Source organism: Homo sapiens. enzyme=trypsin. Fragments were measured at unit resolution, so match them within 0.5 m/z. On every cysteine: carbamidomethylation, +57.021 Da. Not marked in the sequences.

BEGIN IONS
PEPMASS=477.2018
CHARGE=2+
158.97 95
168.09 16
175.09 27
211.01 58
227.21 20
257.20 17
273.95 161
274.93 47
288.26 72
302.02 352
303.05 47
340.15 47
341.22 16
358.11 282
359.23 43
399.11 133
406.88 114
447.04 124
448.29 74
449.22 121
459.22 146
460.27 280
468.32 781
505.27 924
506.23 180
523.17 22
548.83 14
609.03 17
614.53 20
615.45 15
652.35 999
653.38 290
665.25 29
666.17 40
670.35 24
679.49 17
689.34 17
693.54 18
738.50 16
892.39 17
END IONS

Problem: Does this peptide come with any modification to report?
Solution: Yes, the peptide bears an acetaldehyde adduct on the N-terminus.

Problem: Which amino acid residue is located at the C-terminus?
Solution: Residue: arginine (R).

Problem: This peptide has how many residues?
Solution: The peptide is 7 residues long.

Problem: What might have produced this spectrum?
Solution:
* [+26.0157]-DCFGCLR, 90%

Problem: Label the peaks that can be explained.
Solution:
175.09 → y1
288.26 → y2
448.29 → y3
505.27 → y4
652.35 → y5
406.88 → y6^2+
302.02 → b2
449.22 → b3
506.23 → b4
666.17 → b5
468.32 → precursor-H2O^2+
653.38 → y5 isotope

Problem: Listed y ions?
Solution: y1, y2, y3, y4, y5 and y6.

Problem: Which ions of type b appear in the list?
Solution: b2, b3, b4 and b5.

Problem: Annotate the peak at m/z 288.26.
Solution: m/z 288.26 is identified as y2, representing the last 2 residues (LR), charge 1+.

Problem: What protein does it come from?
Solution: Barrier-to-autointegration factor (BANF1, O75531), residues 76 to 82.